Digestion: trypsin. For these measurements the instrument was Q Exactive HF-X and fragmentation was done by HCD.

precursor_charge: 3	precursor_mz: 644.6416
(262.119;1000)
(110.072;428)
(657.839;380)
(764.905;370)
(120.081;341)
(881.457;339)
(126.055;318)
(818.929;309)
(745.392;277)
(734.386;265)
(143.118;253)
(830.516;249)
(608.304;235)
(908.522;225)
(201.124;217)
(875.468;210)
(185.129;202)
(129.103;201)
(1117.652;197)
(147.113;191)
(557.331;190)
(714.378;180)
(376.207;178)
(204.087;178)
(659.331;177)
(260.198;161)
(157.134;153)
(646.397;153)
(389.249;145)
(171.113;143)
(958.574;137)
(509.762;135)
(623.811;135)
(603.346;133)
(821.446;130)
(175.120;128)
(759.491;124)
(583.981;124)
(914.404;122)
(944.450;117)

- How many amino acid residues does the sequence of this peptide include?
  The peptide is 17 residues long.

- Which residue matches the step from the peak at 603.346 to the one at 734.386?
  The difference is 131.040, which corresponds to methionine (M), residue mass 131.040.

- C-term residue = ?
  Arginine, i.e. R.

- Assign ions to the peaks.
  y1 at 175.120, y3 at 389.249, y5 at 603.346, y6 at 734.386, y7 at 881.457, y8^2 at 509.762, y10^2 at 623.811, y11^2 at 659.331, b9 at 914.404, y12-18^2 at 714.378, H immonium at 110.072, F immonium at 120.081

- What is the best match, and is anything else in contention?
  ANDADKAPMHFMVDTLR [99%]

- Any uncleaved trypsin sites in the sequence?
  Cleavage did not occur after K6; the total is 1.

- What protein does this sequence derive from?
  Serine hydrolase-like protein (Serhl, Q9EPB5), residues 250 to 266.

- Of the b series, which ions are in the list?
  b9.

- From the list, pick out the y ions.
  y1, y3, y5, y6, y7, y8, y10 and y11.